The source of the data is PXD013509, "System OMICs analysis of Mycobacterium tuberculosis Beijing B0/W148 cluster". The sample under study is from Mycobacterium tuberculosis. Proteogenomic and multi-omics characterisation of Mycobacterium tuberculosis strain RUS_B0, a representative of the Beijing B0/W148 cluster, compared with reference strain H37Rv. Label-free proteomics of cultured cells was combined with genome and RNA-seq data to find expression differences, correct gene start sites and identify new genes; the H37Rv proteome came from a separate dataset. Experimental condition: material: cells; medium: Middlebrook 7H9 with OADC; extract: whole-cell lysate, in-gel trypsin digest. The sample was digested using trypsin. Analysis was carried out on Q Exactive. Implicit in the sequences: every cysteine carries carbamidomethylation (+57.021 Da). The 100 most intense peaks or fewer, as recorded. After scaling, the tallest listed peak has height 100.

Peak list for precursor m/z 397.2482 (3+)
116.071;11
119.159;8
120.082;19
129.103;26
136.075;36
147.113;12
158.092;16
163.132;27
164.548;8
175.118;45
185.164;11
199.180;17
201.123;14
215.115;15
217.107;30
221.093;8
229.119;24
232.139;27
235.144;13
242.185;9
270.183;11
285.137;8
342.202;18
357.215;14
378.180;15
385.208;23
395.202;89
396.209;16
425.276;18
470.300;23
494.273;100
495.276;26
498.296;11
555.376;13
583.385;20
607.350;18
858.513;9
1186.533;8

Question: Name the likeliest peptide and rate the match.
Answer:
1) IKDLLIVYGR, probability 0.99

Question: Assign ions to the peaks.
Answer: 136.075 (imm(Y)), 158.092 (y1-NH3), 175.118 (y1), 201.123 (internal DL-CO), 215.115 (y2-NH3), 221.093 (internal YG), 229.119 (internal DL), 232.139 (y2), 242.185 (b2), 342.202 (internal DLL), 357.215 (b3), 378.180 (y3-NH3), 395.202 (y3), 396.209 (y3 M+1), 470.300 (b4), 494.273 (y4), 495.276 (y4 M+1), 583.385 (b5), 607.350 (y5)

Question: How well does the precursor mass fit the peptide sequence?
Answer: Error -0.2 ppm vs. calculated m/z 397.2483.

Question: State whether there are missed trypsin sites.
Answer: Yes, 1: after K2.

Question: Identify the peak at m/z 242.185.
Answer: The peak at m/z 242.185 comes from b2, that is, the first 2 residues (IK), charge 1+.